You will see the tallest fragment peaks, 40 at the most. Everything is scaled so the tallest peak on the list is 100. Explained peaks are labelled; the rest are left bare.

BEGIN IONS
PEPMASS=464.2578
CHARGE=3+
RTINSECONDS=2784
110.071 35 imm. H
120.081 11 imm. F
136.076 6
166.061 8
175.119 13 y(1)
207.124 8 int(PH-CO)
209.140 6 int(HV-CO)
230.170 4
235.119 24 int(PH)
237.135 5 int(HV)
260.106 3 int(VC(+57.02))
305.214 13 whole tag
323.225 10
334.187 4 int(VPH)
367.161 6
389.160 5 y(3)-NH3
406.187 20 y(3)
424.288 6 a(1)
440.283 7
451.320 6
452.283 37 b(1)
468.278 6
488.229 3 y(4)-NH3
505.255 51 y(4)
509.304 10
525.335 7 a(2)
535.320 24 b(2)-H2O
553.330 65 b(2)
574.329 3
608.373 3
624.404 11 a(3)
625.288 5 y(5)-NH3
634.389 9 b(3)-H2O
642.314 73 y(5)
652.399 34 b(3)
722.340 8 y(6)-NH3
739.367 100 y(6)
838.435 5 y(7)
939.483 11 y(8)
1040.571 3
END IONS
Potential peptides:
1. (+304.21)-FTVPHVC(+57.02)AR - 0.99
Formula: C56[13C]7H100N16[15N]2O15S
Precursor mass error: +0.3 ppm
Bond coverage: 7 of 8
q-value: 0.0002

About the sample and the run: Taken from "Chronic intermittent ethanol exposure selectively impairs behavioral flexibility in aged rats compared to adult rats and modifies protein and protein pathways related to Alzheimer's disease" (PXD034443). The material is from Rattus norvegicus. Young adult (8 weeks) and aged (70 weeks) rats received ethanol or water by gavage every other day ten times, then were tested for spatial memory and behavioral flexibility. Hippocampal proteomes and phosphoproteomes were compared between ethanol- and water-treated rats within each age group using TMTpro multiplexing, with one plex per age group fractionated into many runs. Conditions of this sample: material: hippocampus; time: young adult (8 weeks old at start); tmt mix: ethanol gavage and water gavage rats; fraction: 13. Enzyme: trypsin. MS used: Q Exactive HF.